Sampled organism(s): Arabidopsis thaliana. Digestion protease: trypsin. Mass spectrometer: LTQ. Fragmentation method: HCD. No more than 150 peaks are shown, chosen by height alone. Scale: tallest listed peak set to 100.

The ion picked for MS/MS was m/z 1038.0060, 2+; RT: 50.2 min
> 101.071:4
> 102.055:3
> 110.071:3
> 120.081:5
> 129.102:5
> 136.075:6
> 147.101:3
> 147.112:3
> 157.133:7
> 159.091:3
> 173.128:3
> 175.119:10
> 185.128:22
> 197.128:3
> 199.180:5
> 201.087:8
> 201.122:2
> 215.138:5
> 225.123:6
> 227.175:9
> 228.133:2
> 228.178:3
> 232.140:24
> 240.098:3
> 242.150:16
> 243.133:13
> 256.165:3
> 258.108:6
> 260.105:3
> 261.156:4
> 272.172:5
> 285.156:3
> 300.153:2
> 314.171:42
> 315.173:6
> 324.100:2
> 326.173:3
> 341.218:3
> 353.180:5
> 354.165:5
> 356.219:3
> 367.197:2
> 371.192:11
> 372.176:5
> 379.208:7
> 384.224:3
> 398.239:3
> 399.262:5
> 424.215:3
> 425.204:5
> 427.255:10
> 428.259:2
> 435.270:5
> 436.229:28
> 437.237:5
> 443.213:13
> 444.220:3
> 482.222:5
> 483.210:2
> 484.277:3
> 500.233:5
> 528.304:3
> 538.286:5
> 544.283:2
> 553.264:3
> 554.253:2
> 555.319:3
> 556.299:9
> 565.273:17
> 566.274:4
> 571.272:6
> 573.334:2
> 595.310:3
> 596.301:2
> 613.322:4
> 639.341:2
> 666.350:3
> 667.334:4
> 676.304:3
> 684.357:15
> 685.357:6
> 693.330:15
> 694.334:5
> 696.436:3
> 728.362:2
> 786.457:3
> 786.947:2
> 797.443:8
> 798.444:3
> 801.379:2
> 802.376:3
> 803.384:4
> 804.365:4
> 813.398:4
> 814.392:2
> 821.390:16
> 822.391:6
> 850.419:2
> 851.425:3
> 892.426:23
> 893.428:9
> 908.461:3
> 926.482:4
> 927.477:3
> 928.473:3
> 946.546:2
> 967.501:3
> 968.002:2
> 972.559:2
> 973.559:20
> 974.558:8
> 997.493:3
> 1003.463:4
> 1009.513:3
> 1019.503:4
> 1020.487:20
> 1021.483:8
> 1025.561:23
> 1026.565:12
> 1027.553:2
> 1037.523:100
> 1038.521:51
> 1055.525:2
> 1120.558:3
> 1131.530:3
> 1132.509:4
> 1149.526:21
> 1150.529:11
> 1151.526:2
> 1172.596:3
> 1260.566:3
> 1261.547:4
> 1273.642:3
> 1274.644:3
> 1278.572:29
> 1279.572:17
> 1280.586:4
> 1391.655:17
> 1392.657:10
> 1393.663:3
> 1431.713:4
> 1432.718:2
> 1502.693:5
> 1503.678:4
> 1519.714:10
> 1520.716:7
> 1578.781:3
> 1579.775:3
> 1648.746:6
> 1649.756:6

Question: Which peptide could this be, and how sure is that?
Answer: IAELEQLEEQAQQEGFGR - 0.99

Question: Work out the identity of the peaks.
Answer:
mz,ion
101.071,immonium Q
102.055,immonium E
120.081,immonium F
157.133,a2
175.119,y1
185.128,b2
201.087,internal AE
215.138,internal EL-CO
225.123,internal EL-H2O
232.140,y2
240.098,internal EQ-H2O
242.150,internal QL
243.133,internal EL
258.108,internal EQ
314.171,b3
315.173,b3 M+1
353.180,internal LEQ-H2O
354.165,internal ELE-H2O
371.192,internal LEQ
372.176,internal ELE
379.208,y3
399.262,a4
427.255,b4
428.259,b4 M+1
436.229,y4
443.213,internal AELE
444.220,internal AELE M+1
484.277,internal LEQL
500.233,internal ELEQ
528.304,a5
538.286,b5-H2O
556.299,b5
565.273,y5
566.274,y5 M+1
666.350,b6-H2O
667.334,b6-NH3
676.304,y6-NH3
684.357,b6
685.357,b6 M+1
693.330,y6
694.334,y6 M+1
797.443,b7
798.444,b7 M+1
803.384,y7-H2O
804.365,y7-NH3
821.390,y7
822.391,y7 M+1
892.426,y8
893.428,y8 M+1
926.482,b8
927.477,b8 M+1
928.473,b8 M+2
1003.463,y9-NH3
1020.487,y9
1021.483,y9 M+1
1055.525,b9
1132.509,y10-NH3
1149.526,y10
1150.529,y10 M+1
1151.526,y10 M+2
1260.566,y11-H2O
1261.547,y11-NH3
1278.572,y11
1279.572,y11 M+1
1280.586,y11 M+2
1391.655,y12
1392.657,y12 M+1
1393.663,y12 M+2
1502.693,y13-NH3
1519.714,y13
1520.716,y13 M+1
1648.746,y14
1649.756,y14 M+1

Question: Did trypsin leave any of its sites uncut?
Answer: Count: 0.

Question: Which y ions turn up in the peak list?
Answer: y1, y2, y3, y4, y5, y6, y7, y8, y9, y10, y11, y12, y13 and y14.

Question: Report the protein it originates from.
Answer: Ribonuclease TUDOR 2 (TSN2, Q9FLT0), residues 133 to 150; it is shared, with other genes numbering 1.

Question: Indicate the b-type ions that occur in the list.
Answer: b2, b3, b4, b5, b6, b7, b8 and b9.